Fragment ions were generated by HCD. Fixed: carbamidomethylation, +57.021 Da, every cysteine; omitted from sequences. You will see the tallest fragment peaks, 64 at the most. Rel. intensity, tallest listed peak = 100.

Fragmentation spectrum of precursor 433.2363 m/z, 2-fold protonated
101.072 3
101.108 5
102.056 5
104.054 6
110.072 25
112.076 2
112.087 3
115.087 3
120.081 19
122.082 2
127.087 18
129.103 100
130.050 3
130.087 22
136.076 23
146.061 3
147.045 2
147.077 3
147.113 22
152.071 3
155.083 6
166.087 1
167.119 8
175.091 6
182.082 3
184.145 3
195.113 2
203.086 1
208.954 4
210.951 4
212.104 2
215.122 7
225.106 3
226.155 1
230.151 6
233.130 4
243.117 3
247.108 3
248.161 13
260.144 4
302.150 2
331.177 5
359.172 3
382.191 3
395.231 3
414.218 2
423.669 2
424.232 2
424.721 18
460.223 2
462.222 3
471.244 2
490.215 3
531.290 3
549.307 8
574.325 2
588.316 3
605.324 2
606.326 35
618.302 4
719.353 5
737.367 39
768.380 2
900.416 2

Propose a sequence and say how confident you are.
1. KMGPGFTK (prob. 99%)

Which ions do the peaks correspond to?
a1: 101.108
immonium M: 104.054
immonium F: 120.081
int(GP-CO): 127.087
y1-H2O: 129.103
y1-NH3: 130.087
y1: 147.113
int(GP): 155.083
int(GPG): 212.104
y2-H2O: 230.151
b2-NH3: 243.117
y2: 248.161
b2: 260.144
int(PGF): 302.150
int(GPGF): 359.172
y3: 395.231
b4: 414.218
parent-H2O 2+: 424.232
parent-NH3 2+: 424.721
b5: 471.244
y5-H2O: 531.290
y5: 549.307
y6-H2O: 588.316
y6: 606.326
b6: 618.302
b7: 719.353
y7: 737.367

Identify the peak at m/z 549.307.
m/z 549.307 is labelled y5, which refers to the last 5 residues (PGFTK), charge 1+.

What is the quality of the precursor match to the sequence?
Computed m/z 433.2337, giving +6.1 ppm error.

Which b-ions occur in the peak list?
b2, b4, b5, b6 and b7.

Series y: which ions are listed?
y1, y2, y3, y5, y6 and y7.